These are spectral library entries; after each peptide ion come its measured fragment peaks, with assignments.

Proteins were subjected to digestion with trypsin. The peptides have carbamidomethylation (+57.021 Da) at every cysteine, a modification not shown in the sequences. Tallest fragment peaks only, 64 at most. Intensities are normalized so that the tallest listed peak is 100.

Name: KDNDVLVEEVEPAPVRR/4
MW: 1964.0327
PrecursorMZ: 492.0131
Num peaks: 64
120.081 7
129.105 5
136.075 14
143.117 7
171.109 7
185.164 10
201.124 5 internal VE-CO
229.113 7 internal VE
233.168 7
246.152 21
249.160 15
259.095 7 internal EE
277.158 8
312.180 7
343.189 7 b6++
354.155 10
358.162 7 b3+
365.170 7
412.741 12 y7++
455.183 7 b4-H2O+
457.246 8 b8++
463.271 4
473.197 21 b4+
474.274 7
485.240 8
521.209 27
541.795 4
544.287 10
572.264 33 b5+
573.283 7
591.821 3
611.294 21
640.852 26 y11++
658.355 8
678.393 14 y6-NH3+
682.332 19
685.344 88 b6+
695.428 39 y6+
707.295 100
757.394 8
784.410 18 b7+
785.425 8 b7+ M+1
795.437 12 y14-H2O++
799.412 7
800.382 7
809.492 4
821.411 12
824.473 6 y7+
852.445 23 y15-H2O++
870.346 27
870.514 5
885.380 3
908.431 3
914.478 3
923.554 14 y8+
968.507 4
1032.558 3
1035.535 4 y9-NH3+
1052.570 22 y9+
1081.584 27
1163.610 10 y10-H2O+
1181.634 85 y10+
1281.693 19
1369.699 1
Certainty: firm, 99%

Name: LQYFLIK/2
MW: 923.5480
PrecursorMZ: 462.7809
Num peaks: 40
102.056 2
120.080 2 imm(F)
130.095 2
131.116 11
136.079 2 imm(Y)
147.113 6 y1+
199.183 2
225.122 14 b2-NH3+
233.167 3
242.150 32 b2+
247.117 2
260.198 11 y2+
283.142 9 internal YF-CO
292.120 2
311.137 22 internal YF
373.280 3 y3+
394.168 3
406.245 5 y6++
422.159 3
424.219 15 internal YFL
439.195 8 internal QYF
454.267 11 p-NH3++
520.343 14 y4+
535.266 3 b4-NH3+
537.298 2
552.273 3 b4+
620.354 2
637.379 4
647.338 3
664.326 2
665.386 3
681.362 2
683.410 100 y5+
684.424 8 y5+ M+1
778.451 3 b6+
793.461 6
793.466 3
794.445 28 y6-NH3+
811.472 38 y6+
812.447 3
Certainty: firm, 99%

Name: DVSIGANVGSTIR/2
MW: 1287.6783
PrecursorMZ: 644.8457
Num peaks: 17
214.120 36 internal NV
284.130 36 b3-H2O+
397.220 18 b4-H2O+
439.179 18
486.235 18
533.311 37 y5+
587.284 28
605.318 18
626.341 18
746.420 46 y7+
816.408 18
817.478 21 y8+
874.480 100 y9+
987.557 18 y10+
1074.595 28 y11+
1113.549 9
1488.753 10
Certainty: firm, 99%

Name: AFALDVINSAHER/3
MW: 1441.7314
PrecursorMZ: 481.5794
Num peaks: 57
113.074 15
114.083 6
120.083 15 imm(F)
161.075 25
185.158 9
187.106 6
189.068 28
191.118 23 a2+
219.111 17 b2+
260.202 12
285.137 6
290.148 9 b3+
300.160 8 internal ALD
318.110 19
334.134 6
357.177 6 y6++
361.241 15
399.218 15 internal ALDV
463.245 14 y8++
473.233 10
521.260 9
599.287 13 y5+
613.317 6
621.375 15
644.379 64
645.375 100
713.339 42 y6+
750.411 35
755.400 8
756.418 36
773.420 17
774.426 73
776.404 7
797.374 6
809.414 6
818.383 3
826.413 29 y7+
831.436 3
850.429 3
863.486 9
896.451 9
896.461 8
897.421 6
925.456 9 y8+
962.504 59
1011.425 2
1023.516 3
1024.438 3
1040.500 17
1040.512 20 y9+
1042.600 3
1108.575 3
1153.592 31 y10+
1153.654 3
1201.497 2
1224.644 62 y11+
1258.699 2
Certainty: good, 90%